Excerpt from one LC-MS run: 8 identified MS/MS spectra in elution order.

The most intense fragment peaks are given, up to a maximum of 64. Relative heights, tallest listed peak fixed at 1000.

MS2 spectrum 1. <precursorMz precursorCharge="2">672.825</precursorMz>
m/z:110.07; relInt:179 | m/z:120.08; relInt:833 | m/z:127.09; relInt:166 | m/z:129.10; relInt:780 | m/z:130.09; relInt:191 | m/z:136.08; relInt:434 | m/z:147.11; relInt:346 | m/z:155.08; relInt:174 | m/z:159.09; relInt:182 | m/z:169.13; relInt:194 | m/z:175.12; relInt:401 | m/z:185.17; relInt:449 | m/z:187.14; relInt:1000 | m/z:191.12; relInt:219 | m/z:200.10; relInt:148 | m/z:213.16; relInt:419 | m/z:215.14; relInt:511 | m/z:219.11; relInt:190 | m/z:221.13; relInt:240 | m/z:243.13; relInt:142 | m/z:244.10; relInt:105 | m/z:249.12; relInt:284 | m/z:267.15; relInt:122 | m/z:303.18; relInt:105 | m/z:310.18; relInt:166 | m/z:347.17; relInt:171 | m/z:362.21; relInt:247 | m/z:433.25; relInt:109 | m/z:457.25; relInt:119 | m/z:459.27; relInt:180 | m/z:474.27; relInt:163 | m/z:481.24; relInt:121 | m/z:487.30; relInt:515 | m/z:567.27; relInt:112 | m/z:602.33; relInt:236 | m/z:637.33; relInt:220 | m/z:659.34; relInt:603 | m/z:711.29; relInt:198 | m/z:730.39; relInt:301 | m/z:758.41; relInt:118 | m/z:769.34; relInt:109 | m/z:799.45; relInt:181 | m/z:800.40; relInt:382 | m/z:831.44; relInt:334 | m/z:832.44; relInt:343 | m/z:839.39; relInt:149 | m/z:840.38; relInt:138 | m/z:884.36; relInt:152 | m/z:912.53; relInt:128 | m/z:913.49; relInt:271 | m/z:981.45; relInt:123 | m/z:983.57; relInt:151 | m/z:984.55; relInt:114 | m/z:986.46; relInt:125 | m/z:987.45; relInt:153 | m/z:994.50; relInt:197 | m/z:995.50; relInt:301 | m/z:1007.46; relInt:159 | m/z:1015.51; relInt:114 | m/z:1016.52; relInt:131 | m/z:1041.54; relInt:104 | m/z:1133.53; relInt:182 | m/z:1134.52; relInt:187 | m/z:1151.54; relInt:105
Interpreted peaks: 175.12 = y1 +R; 474.27 = y4 +PTT; 637.33 = y5 +Y; 800.40 = y6 +Y; 913.49 = y7 +L; 457.25 = y7++; 1041.54 = y9 +GA; 136.08 = immonium Y
Interpretation: STDGALYYPTTR
Estimated confidence: good, 90%
Also possible: nothing close

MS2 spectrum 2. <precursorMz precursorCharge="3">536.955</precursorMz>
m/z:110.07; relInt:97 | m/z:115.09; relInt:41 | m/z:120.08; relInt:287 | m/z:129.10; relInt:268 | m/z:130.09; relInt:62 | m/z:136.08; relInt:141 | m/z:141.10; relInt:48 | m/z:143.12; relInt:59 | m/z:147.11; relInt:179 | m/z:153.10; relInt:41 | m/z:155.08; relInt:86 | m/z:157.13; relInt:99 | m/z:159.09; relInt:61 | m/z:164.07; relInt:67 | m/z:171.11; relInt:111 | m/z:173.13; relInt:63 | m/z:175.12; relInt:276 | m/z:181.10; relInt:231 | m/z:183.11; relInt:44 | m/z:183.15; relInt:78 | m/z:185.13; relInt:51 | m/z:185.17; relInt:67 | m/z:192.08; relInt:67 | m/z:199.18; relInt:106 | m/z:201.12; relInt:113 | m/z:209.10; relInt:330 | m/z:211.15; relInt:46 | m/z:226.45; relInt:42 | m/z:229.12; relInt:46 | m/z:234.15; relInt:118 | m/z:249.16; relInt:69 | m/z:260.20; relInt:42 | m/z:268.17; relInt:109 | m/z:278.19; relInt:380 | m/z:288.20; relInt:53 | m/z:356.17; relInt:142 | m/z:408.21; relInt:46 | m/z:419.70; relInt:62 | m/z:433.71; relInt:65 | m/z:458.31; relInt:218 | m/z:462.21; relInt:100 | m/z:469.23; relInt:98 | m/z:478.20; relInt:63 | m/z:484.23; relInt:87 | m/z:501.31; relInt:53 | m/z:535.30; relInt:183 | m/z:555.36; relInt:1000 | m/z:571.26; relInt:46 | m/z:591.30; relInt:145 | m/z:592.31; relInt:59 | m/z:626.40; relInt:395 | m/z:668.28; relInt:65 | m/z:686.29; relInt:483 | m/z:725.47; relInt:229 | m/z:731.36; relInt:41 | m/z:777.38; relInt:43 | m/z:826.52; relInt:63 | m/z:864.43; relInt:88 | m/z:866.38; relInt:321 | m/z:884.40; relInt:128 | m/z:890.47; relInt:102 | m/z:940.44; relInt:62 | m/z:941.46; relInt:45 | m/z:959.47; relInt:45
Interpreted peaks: 175.12 = y1 +R; 288.20 = y2 +L; 458.31 = y4 +GI; 555.36 = y5 +P; 278.19 = y5++; 626.40 = y6 +A; 725.47 = y7 +V; 826.52 = y8 +T; 209.10 = b2 +AH; 356.17 = b3 +F; 484.23 = b4 +Q; 571.26 = b5 +S; 686.29 = b6 +D; 884.40 = b8 +PT; 668.28 = b6-H2O; 866.38 = b8-H2O; 143.12 = internal-VA-CO; 155.08 = internal-PG; 171.11 = internal-VA; 173.13 = internal-TV-CO; 183.11 = internal-TV-H2O; 201.12 = internal-TV; 268.17 = internal-VAP; 478.20 = internal-FQSD; 110.07 = immonium H; 120.08 = immonium F
Interpretation: AHFQSDPTVAPGILR
Estimated confidence: firm, 99%
Also possible: nothing close

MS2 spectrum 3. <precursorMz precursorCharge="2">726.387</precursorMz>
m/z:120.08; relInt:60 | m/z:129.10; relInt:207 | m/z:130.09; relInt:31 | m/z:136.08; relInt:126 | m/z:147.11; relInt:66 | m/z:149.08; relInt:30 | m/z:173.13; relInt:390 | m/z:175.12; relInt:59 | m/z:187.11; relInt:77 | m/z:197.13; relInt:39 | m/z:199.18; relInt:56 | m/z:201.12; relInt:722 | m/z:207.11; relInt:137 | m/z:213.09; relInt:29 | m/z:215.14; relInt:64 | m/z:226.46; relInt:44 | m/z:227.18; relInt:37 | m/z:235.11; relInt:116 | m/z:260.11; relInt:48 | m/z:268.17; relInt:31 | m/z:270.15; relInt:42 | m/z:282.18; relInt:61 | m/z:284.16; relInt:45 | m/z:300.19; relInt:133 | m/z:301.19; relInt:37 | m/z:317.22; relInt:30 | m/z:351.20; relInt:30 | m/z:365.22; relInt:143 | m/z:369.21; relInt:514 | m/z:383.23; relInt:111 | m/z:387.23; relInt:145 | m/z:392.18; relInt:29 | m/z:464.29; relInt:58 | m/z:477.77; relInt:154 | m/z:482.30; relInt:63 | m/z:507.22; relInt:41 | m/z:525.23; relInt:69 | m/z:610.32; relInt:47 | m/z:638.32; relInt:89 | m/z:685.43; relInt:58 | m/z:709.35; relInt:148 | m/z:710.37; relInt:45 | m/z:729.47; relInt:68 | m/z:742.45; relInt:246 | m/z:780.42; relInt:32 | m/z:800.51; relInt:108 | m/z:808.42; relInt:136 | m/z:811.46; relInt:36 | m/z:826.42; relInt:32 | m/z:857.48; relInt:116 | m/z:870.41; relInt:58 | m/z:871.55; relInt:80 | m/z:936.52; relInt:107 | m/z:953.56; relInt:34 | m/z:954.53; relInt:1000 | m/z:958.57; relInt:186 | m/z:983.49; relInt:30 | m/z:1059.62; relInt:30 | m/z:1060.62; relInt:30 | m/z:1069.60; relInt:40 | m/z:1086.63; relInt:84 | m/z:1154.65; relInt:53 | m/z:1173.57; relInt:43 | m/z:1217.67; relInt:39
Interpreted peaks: 175.12 = y1 +R; 729.47 = y6; 800.51 = y7 +A; 871.55 = y8 +A; 958.57 = y9 +S; 1086.63 = y10 +Q; 1217.67 = y11 +M; 235.11 = b2 +AY; 1069.60 = y10-NH3; 207.11 = a2; 136.08 = immonium Y
Interpretation: AYMQSAATLNLLR
Estimated confidence: good, 90%
Also possible: nothing close

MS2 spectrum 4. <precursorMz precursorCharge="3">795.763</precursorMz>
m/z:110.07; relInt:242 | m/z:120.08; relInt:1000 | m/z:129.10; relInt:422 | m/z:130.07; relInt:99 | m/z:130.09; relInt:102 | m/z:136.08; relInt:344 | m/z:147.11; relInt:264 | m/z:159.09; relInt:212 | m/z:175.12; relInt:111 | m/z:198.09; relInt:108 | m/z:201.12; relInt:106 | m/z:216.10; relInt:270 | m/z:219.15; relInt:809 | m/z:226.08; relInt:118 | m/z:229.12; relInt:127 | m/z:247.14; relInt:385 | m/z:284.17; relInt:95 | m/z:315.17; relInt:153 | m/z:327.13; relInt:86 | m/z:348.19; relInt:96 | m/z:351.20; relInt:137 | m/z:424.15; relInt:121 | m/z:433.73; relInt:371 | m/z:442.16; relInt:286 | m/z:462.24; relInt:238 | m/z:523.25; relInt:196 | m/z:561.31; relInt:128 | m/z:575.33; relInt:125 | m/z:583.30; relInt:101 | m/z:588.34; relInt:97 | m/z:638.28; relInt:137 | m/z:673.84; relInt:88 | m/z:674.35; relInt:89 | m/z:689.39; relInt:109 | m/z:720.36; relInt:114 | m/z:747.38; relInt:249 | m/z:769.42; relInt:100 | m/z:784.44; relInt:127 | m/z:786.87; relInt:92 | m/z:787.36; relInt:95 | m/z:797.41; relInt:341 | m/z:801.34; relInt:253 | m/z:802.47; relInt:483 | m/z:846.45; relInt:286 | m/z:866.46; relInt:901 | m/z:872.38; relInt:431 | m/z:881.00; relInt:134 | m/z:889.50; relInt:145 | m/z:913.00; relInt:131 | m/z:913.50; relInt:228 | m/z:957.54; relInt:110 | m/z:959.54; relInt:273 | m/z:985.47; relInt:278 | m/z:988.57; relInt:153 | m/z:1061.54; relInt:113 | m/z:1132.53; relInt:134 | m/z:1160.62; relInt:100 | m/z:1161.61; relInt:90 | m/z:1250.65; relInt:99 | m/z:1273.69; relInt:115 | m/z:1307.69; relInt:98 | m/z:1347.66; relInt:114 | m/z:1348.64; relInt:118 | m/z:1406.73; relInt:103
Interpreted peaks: 147.11 = y1 +K; 284.17 = y2 +H; 769.42 = y7; 866.46 = y8 +P; 433.73 = y8++; 1250.65 = y12; 913.00 = y18++; 247.14 = b2 +FV; 348.19 = b3 +T; 462.24 = b4 +N; 561.31 = b5 +V; 1307.69 = b13; 1406.73 = b14 +V; 129.10 = y1-H2O; 130.09 = y1-NH3; 881.00 = y18-CH4SO++; 1061.54 = y21-NH3++; 797.41 = b8-NH3; 219.15 = a2; 198.09 = internal-TN-H2O; 201.12 = internal-VT; 216.10 = internal-TN; 315.17 = internal-VTN; 575.33 = internal-PGVHAI; 110.07 = immonium H; 120.08 = immonium F; 913.50 = y18++ isotope
Interpretation: FVTNVPGVHAIGDVIPGPM[Oxidation]LAHK
Estimated confidence: firm, 99%
Also possible: nothing close
Probably co-isolated: YEDNFDSTSNLIVTVTPTDKK (3+, m/z 796.39): 588.34 = y5; 689.39 = y6; 889.50 = y8; 988.57 = y9

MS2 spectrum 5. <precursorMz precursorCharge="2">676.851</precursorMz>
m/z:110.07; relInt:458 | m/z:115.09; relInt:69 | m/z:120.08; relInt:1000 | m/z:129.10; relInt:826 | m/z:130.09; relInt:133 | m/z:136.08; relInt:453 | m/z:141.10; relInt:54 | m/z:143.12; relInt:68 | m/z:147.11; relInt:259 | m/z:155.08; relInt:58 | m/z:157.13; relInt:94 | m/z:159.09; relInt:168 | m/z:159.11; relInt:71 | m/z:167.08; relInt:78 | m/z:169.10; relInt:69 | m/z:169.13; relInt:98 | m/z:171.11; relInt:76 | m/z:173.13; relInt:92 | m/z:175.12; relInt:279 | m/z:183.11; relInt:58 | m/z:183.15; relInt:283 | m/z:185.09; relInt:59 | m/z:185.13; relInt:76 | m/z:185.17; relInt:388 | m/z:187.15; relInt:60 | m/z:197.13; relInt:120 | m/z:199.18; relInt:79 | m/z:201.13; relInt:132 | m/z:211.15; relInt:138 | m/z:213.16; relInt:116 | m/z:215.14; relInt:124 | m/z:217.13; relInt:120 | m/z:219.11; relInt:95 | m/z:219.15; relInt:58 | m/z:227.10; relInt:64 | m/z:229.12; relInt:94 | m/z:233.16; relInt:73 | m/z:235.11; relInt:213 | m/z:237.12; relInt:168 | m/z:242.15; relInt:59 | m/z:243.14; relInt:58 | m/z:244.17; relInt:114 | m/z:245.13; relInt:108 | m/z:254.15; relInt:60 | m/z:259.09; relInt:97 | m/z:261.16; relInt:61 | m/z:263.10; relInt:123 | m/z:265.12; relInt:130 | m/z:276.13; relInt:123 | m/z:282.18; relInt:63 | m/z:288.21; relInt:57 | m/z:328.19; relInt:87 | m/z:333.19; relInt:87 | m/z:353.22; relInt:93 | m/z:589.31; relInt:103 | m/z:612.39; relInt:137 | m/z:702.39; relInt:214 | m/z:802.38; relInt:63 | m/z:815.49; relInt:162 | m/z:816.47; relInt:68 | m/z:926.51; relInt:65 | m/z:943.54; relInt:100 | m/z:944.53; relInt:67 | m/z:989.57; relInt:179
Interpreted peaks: 175.12 = y1 +R; 333.19 = y3 +TG; 589.31 = y5 +QQ; 702.39 = y6 +I; 815.49 = y7 +I; 943.54 = y8 +Q; 263.10 = b2 +DF; 926.51 = y8-NH3; 235.11 = a2; 120.08 = immonium F
Interpretation: DFFQIIQQTGR
Estimated confidence: firm, 99%
Also possible: nothing close

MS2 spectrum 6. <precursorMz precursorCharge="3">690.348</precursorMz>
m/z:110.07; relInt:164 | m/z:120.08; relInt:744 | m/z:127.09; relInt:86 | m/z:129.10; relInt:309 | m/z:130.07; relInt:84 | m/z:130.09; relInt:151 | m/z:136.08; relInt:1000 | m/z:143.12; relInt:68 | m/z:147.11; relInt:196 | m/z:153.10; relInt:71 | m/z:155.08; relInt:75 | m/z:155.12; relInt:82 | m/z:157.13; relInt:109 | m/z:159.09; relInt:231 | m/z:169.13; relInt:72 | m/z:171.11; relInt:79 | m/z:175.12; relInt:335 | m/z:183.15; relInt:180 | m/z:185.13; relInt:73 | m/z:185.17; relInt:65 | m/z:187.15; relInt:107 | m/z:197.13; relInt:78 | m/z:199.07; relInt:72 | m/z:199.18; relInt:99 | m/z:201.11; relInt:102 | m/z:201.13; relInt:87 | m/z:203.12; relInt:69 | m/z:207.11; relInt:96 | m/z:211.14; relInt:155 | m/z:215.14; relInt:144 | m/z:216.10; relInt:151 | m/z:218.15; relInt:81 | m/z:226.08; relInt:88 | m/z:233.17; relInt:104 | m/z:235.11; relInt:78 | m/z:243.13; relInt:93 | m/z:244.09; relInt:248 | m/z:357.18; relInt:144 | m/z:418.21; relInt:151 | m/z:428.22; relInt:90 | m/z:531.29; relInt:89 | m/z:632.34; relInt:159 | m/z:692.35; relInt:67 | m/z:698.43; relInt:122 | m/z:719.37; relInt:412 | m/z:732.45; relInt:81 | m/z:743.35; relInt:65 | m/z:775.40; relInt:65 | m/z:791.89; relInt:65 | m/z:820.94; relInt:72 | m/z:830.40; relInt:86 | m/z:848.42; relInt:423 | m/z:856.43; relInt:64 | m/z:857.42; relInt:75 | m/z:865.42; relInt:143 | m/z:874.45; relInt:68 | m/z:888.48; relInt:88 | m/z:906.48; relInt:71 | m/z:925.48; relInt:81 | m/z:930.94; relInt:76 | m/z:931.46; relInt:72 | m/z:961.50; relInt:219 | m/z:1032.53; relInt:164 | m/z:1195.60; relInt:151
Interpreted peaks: 175.12 = y1 +R; 418.21 = y3 +NE; 531.29 = y4 +I; 632.34 = y5 +T; 719.37 = y6 +S; 848.42 = y7 +E; 961.50 = y8 +L; 1032.53 = y9 +A; 1195.60 = y10 +Y; 244.09 = b2 +NE; 357.18 = b3 +L; 428.22 = b4 +A; 874.45 = b8; 830.40 = y7-H2O; 226.08 = b2-H2O; 743.35 = b7-H2O; 856.43 = b8-H2O; 857.42 = b8-NH3; 216.10 = a2; 157.13 = internal-LA-CO; 185.13 = internal-LA; 187.15 = internal-TL-CO; 197.13 = internal-TL-H2O; 207.11 = internal-YA-CO; 215.14 = internal-TL; 235.11 = internal-YA; 243.13 = internal-EL; 136.08 = immonium Y
Interpretation: NELAMTTLYALESTINER
Estimated confidence: firm, 99%
Also possible: nothing close

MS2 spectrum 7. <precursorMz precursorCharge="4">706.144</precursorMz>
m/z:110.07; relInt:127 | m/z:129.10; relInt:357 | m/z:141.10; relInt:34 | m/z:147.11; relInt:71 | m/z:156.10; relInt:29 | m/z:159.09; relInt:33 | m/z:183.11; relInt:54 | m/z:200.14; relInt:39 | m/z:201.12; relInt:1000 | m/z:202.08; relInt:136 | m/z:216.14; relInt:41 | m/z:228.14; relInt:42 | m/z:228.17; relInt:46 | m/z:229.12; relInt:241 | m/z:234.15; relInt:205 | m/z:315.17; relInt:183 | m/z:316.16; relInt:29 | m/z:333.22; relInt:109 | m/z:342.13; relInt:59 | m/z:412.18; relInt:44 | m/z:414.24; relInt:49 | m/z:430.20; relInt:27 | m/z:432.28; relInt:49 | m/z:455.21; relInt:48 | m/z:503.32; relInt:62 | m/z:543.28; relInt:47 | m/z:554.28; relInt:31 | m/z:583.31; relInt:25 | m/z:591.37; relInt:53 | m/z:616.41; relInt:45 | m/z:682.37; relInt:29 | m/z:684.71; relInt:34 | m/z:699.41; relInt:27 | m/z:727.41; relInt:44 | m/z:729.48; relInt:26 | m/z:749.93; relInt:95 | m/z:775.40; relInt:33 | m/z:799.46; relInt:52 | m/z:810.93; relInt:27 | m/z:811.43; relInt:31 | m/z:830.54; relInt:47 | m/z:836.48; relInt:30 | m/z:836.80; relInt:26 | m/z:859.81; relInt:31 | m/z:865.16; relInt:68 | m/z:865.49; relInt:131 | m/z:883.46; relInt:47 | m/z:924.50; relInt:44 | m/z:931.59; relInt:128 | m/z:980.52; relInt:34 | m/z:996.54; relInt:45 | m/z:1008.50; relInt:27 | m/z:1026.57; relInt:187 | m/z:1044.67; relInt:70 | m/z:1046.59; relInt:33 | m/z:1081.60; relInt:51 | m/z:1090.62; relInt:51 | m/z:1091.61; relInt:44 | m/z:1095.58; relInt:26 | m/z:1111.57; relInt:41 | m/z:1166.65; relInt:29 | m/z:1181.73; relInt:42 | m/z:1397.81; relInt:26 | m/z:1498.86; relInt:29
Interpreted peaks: 147.11 = y1 +K; 234.15 = y2 +S; 333.22 = y3 +V; 432.28 = y4 +V; 503.32 = y5 +A; 616.41 = y6 +L; 729.48 = y7 +L; 830.54 = y8 +T; 931.59 = y9 +T; 1044.67 = y10 +L; 1181.73 = y11 +H; 591.37 = y11++; 1397.81 = y13 +SE; 699.41 = y13++; 1498.86 = y14 +T; 749.93 = y14++; 799.46 = y15++ +V; 1026.57 = y19++; 684.71 = y19+++; 1090.62 = y20++ +K; 727.41 = y20+++; 865.16 = y24+++; 229.12 = b2 +DL; 430.20 = b4 +SN; 543.28 = b5 +L; 996.54 = b9; 1111.57 = b10 +D; 129.10 = y1-H2O; 216.14 = y2-H2O; 1081.60 = y20-H2O++; 412.18 = b4-H2O; 201.12 = a2; 200.14 = internal-NL-CO; 202.08 = internal-SN; 228.14 = internal-NL; 228.17 = internal-VK; 315.17 = internal-LSN; 342.13 = internal-PED; 414.24 = internal-SNLV; 455.21 = internal-PEDI; 554.28 = internal-PEDIV; 110.07 = immonium H; 865.49 = y24+++ isotope
Interpretation: DLSNLVKPEDIVTSEHLTTLLAVVSK
Estimated confidence: firm, 99%
Also possible: nothing close

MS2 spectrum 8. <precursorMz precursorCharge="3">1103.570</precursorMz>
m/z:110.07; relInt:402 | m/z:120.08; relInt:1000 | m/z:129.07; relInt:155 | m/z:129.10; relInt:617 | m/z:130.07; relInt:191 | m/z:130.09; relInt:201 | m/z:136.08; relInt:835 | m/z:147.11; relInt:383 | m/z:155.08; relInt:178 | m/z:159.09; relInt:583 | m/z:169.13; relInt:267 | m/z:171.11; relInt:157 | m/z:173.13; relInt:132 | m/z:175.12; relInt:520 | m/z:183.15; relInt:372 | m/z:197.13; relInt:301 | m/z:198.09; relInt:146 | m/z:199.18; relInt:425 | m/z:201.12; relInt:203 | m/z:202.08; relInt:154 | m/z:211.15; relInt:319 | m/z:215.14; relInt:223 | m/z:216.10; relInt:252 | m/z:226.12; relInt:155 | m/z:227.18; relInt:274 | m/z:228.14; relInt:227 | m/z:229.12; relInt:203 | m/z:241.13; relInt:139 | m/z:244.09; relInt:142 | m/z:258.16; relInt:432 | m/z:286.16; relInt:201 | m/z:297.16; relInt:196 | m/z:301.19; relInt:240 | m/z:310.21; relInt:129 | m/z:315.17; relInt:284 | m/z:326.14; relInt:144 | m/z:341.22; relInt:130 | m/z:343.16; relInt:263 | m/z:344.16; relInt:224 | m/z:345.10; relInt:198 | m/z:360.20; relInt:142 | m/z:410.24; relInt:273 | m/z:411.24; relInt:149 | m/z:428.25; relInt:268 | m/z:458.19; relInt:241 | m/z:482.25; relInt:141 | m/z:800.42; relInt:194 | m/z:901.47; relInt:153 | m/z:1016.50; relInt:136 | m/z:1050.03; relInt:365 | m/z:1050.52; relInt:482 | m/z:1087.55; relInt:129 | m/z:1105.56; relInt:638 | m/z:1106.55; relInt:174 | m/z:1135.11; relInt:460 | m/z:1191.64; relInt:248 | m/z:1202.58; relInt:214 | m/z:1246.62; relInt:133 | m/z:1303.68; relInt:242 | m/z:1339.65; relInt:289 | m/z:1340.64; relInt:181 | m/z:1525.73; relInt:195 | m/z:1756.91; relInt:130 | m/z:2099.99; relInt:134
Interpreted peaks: 147.11 = y1 +K; 800.42 = y7; 901.47 = y8 +T; 1016.50 = y9 +D; 1202.58 = y10 +W; 1339.65 = y11 +H; 1525.73 = y12 +W; 1050.03 = y17++; 227.18 = b2 +LI; 341.22 = b3 +N; 428.25 = b4 +S; 1303.68 = b22++; 129.10 = y1-H2O; 130.09 = y1-NH3; 410.24 = b4-H2O; 411.24 = b4-NH3; 1246.62 = b21-NH3++; 199.18 = a2; 297.16 = internal-PQA; 310.21 = internal-IVP; 315.17 = internal-INS; 343.16 = internal-IDN; 345.10 = internal-DND; 360.20 = internal-VPY; 110.07 = immonium H; 136.08 = immonium Y; 159.09 = immonium W
Interpretation: LINSLIDNDIVPYVTIWHWDTPQALEDK
Estimated confidence: good, 90%
Also possible: nothing close

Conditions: The digest was prepared with trypsin. Fragmentation mode: HCD.